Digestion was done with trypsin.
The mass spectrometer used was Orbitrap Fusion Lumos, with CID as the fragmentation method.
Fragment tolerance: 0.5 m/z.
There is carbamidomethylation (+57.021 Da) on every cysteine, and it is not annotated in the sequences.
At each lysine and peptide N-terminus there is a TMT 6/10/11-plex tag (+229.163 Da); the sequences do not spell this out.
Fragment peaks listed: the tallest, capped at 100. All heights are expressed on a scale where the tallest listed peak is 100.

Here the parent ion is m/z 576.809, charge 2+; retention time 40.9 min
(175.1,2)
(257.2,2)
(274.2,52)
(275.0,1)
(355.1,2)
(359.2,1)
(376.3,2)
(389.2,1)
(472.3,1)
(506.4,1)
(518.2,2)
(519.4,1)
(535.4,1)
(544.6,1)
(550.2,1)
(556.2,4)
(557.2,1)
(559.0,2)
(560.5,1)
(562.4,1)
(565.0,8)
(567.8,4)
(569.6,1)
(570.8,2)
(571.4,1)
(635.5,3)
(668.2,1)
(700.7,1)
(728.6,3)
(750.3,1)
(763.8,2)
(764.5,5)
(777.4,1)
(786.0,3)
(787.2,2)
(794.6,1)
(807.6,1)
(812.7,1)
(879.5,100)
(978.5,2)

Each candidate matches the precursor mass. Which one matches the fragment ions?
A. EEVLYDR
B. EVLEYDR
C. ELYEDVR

C fits best. Counting the matched b and y ions gives 5 for A, 6 for B and 11 for C.

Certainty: very strong, 99%
Identified fragments: y2-NH3 at 257.2 | y2 at 274.2 | precursor-H2O 2+ at 567.8 | b3 at 635.5 | b4 at 764.5 | b5 at 879.5